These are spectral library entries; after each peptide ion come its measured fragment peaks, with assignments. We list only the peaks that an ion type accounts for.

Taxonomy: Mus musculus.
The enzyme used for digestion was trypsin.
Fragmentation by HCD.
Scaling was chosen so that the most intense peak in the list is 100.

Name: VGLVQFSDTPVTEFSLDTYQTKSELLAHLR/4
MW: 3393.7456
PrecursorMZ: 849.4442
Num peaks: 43
102.055 20 immonium E
120.081 100 immonium F
129.102 16 a2
136.076 39 immonium Y
169.134 45 internal PV-CO
175.119 37 y1
197.128 23 internal PV
203.103 22 internal TE-CO
213.087 21 internal TE-H2O
228.135 22 internal VQ
231.097 40 internal TE
270.181 92 b3
280.166 41 internal TPV-H2O
288.203 19 y2
298.176 21 internal TPV
341.255 28 a4
369.249 33 b4
398.240 13 internal GLVQ
425.262 36 y3
496.300 43 y4
609.385 40 y5
644.376 16 b6
722.466 22 y6
729.904 16 y12++
780.432 55 y13++
816.764 15 y21+++
837.944 67 y14++
846.432 16 b8
894.488 53 y15++
929.480 51 b9-H2O
938.001 99 y16++
947.484 65 b9
1011.536 92 y17++
1066.638 25 y9
1067.052 17 y18-H2O++
1076.054 37 y18++
1117.573 16 y19-H2O++
1126.582 87 y19++
1143.602 15 b11
1167.683 39 y10
1224.640 27 y21++
1225.145 52 y21++ M+1
1295.744 24 y11
How sure: almost certain

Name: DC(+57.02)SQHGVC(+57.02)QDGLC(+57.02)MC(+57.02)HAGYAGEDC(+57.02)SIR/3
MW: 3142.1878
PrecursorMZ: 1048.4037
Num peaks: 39
110.072 72 immonium H
133.043 24 immonium C(cam)
175.119 39 y1
209.104 10 internal HA
276.065 28 b2
298.097 8 internal C(+57.02)H
473.147 9 b4-H2O
491.157 10 b4
535.266 64 y4
600.220 32 a5
628.215 35 b5
650.292 16 y5
668.291 23 y12++
668.792 25 y12++ M+1
685.236 24 b6
748.304 13 y13++
756.307 11 a7
784.305 39 b7
836.357 34 y7
893.841 9 y15++
894.342 16 y15++ M+1
907.394 44 y8
944.335 8 b8
973.348 16 b16++
978.893 32 y17++
1008.863 11 b17++
1009.365 17 b17++ M+1
1037.385 14 b18++
1042.733 16 parent-NH3+++
1070.458 20 y9
1127.478 100 y10
1180.451 13 y20++
1180.953 30 y20++ M+1
1187.419 21 b10
1198.516 66 y11
1258.493 17 y22++
1335.575 28 y12
1357.535 14 b12
1495.605 11 y13
How sure: almost certain